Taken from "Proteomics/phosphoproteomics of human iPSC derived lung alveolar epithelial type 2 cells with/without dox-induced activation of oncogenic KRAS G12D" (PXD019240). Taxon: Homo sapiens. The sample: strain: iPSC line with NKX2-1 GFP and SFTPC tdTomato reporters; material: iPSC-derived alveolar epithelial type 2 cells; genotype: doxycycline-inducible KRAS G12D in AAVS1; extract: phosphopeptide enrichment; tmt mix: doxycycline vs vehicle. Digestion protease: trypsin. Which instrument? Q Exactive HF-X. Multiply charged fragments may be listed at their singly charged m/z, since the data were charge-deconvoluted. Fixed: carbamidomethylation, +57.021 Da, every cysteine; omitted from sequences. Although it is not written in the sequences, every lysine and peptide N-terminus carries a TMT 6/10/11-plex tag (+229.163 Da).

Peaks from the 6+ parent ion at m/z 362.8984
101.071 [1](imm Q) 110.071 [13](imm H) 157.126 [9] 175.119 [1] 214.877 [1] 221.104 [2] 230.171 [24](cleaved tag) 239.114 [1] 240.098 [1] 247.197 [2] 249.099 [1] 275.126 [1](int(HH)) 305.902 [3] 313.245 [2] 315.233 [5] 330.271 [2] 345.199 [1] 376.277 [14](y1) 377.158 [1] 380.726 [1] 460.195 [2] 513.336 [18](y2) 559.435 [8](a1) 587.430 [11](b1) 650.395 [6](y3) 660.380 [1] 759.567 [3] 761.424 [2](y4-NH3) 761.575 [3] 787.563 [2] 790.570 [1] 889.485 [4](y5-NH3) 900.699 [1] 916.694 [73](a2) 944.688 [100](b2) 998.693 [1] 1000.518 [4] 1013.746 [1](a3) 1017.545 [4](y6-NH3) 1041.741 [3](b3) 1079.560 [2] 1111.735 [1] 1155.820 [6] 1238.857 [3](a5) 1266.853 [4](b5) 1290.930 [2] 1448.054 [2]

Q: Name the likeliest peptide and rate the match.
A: KKPPQQQHHK
Confidence: almost certain

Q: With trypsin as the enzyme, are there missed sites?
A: The number of missed sites is 1: after K1.

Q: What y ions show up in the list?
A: y1, y2 and y3.

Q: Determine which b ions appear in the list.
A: b1, b2, b3 and b5.